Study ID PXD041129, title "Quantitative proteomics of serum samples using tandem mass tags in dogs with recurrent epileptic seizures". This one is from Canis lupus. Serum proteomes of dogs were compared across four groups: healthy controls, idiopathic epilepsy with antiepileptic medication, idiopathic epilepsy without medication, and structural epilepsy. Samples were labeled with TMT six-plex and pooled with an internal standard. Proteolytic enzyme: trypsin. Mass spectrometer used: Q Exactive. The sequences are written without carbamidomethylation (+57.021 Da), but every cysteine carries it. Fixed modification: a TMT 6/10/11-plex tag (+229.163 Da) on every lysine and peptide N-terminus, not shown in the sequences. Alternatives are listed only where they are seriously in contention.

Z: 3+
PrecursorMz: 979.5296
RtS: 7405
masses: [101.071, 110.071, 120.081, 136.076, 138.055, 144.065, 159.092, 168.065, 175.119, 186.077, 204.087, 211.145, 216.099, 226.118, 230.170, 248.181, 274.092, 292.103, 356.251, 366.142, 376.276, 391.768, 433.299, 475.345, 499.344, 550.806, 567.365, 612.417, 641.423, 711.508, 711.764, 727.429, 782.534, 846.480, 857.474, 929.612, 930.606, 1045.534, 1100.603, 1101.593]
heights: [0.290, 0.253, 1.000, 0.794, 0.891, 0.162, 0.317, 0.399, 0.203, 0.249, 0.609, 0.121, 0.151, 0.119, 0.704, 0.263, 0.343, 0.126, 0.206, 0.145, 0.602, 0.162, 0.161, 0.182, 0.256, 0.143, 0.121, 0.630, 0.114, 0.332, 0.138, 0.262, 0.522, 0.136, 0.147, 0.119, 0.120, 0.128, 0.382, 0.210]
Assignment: GLVLVAFSQYLQQCPFEDHVK
Certainty: 0.90
Alternatives: none
Molecular formula: C130[13C]8H212N30[15N]2O36S
Calculated monoisotopic mass: 2935.5672 Da
Ions assigned: 376.276 = y(1); 475.345 = y(2); 727.429 = y(4); 1100.603 = y(7); 550.806 = y(7)^2; 499.344 = b(3); 612.417 = b(4); 711.508 = b(5); 782.534 = b(6); 929.612 = b(7); 216.099 = SQ internal; 101.071 = immonium Q; 110.071 = immonium H; 120.081 = immonium F; 136.076 = immonium Y; 230.170 = cleaved tag